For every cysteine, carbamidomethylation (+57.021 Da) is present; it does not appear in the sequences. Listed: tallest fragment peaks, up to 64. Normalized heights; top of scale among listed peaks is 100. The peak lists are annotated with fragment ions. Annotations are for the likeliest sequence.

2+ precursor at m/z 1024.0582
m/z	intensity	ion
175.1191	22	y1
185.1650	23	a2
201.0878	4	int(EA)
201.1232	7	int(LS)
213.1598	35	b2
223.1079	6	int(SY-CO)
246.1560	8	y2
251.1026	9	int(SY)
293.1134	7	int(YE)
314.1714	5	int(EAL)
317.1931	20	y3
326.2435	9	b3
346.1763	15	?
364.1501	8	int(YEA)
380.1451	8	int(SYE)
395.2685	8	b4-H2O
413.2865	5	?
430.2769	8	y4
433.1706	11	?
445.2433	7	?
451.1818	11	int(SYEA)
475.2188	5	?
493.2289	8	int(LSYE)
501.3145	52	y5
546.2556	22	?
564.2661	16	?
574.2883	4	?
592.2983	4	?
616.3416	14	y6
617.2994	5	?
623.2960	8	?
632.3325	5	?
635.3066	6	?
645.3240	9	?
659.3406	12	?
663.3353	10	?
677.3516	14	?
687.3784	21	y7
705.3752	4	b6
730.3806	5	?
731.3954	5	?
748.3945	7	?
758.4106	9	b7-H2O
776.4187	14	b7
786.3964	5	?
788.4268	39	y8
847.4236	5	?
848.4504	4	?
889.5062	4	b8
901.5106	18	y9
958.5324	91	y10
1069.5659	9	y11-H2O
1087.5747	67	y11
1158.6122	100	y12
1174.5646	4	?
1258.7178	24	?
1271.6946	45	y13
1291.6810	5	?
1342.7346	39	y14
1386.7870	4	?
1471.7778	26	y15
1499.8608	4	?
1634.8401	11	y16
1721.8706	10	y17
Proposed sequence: LVLSYEALAEGLTADAIAAR 0.99
PTMs: none
Elemental formula: C91H151N23O30
Calculated mass: 2046.0997 Da
Precursor error: +1.0 ppm
Bonds covered: 18 of 19
Protein match: Probable transcriptional regulatory protein (FRAAL2159, Q0RNS8)
Taxon: Frankia alni
Stretches of unproven order: L1-V2

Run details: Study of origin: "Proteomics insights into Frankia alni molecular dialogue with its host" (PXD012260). The material is from Frankia alni ACN14a. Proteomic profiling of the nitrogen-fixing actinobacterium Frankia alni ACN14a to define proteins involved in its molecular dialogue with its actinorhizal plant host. Recorded for this sample: strain: ACN14a. The proteins had been digested by trypsin. Acquisition was done on Q Exactive.